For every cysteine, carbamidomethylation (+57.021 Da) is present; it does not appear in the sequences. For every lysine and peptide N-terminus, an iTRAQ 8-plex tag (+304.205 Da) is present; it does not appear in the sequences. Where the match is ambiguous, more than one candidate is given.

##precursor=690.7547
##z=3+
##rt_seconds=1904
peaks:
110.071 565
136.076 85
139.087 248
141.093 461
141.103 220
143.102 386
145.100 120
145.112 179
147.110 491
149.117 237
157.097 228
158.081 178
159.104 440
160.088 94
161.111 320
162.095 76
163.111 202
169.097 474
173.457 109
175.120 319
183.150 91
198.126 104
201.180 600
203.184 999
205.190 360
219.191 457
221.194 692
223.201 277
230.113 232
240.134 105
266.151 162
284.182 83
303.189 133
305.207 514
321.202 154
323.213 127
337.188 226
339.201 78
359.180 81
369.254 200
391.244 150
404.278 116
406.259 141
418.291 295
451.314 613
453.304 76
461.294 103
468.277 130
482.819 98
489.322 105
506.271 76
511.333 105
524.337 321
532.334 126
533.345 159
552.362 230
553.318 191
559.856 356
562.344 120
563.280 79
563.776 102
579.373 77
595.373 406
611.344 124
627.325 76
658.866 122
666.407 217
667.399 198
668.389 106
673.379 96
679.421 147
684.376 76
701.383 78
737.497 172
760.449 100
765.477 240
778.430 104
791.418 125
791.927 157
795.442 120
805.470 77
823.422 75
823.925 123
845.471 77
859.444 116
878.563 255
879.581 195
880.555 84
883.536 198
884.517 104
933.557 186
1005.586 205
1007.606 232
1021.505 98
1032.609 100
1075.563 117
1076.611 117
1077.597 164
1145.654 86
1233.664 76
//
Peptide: LNKTPIQDTK
Estimated confidence: high
Alternative assignments: none found
Modifications: only the fixed ones; Chemical formula: C71[13C]21H160N23[15N]3O26; Monoisotopic mass: 2069.2613 Da; Share of listed intensity explained: 12%; Bond coverage: 8 of 9; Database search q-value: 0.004; Observed mass: 2069.242 Da
Annotated peaks: 418.29 (b1), 451.31 (y1), 482.82 (b3(2+)), 524.34 (b4-H2O(2+)), 532.33 (b2), 533.35 (b4(2+)), 552.36 (y2), 667.40 (y3), 778.43 (y4-NH3), 795.44 (y4), 1005.59 (y6)

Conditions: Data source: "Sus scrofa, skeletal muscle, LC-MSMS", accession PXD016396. The sample comes from Sus scrofa domesticus. Protein digestion was performed with trypsin. Instrument = Orbitrap Fusion; fragmentation = HCD.